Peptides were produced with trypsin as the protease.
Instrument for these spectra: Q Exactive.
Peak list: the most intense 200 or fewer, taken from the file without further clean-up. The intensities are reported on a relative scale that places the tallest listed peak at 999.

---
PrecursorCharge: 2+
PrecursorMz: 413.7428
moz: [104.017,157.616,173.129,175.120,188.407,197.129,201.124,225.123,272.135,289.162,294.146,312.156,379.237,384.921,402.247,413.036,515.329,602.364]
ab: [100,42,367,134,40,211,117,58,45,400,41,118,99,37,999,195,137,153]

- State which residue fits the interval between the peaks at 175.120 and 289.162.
  The gap equals 114.042 and corresponds to asparagine (N), which has a residue mass of 114.043.

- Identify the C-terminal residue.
  Arginine, symbol R.

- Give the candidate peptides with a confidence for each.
  * [Gln->pyro-Glu]-QLSLLNR (prob. 0.99)

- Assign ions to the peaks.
  y(1) (175.12) | y(2) (289.16) | y(3) (402.25) | y(4) (515.33) | y(5) (602.36) | b(2) (225.12) | b(3) (312.16) | y(2)-NH3 (272.14) | b(3)-H2O (294.15) | a(2) (197.13) | internal LS-CO (173.13) | internal LS (201.12)

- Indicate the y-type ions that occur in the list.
  y1, y2, y3, y4 and y5.

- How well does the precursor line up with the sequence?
  Referenced to the computed m/z of 413.7427, the error is +0.2 ppm.

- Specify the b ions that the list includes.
  b2 and b3.